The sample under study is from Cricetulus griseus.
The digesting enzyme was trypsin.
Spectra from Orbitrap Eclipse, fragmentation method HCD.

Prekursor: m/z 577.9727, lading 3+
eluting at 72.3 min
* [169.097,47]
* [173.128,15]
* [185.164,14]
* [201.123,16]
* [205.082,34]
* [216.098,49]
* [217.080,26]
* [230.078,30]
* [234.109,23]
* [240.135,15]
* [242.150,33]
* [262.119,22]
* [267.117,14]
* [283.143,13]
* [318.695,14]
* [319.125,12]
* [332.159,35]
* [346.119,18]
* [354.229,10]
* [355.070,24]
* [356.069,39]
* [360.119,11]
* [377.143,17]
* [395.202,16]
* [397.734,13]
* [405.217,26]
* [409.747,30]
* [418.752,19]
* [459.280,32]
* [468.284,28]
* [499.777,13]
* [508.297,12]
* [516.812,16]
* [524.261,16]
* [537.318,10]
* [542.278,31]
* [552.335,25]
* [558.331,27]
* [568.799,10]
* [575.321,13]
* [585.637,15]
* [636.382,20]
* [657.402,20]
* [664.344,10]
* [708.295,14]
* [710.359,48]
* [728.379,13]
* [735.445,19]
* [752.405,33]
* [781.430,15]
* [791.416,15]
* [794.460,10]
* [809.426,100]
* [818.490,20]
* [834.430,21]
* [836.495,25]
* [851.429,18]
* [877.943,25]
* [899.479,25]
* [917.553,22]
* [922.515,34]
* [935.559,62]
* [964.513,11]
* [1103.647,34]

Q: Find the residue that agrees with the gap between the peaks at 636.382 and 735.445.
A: The residue matching the gap of 99.063 is valine (V), residue mass 99.068.

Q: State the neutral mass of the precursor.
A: 1730.896 Da, the result of (m/z minus 1.00728) times 3.

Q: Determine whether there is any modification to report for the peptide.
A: No, there is none to report.

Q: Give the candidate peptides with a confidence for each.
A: KVTHAVVTVPAYFNDA
Confidence: very strong, 99%
Close rivals: none

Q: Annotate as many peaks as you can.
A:
m/z 935.559: b9
m/z 332.159: internal PAY
m/z 205.082: y2
m/z 1103.647: b11
m/z 459.280: b9-H2O++
m/z 409.747: b8-H2O++
m/z 468.284: b9++
m/z 836.495: b8
m/z 552.335: b11++
m/z 917.553: b9-H2O
m/z 818.490: b8-H2O
m/z 636.382: b6
m/z 418.752: b8++
m/z 735.445: b7
m/z 377.143: internal FND
m/z 516.812: b10++
m/z 708.295: internal PAYFND
m/z 318.695: b6++
m/z 319.125: y3
m/z 508.297: b10-NH3++
m/z 537.318: b5

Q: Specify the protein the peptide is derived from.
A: Endoplasmic reticulum chaperone BiP (HSPA5, G3I8R9), residues 164 to 179 (shared; other genes: 2).

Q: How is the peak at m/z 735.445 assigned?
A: That peak, m/z 735.445, is b7: the first 7 residues (KVTHAVV), charge 1+.

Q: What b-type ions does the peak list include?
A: b5, b6, b7, b8, b9, b10 and b11.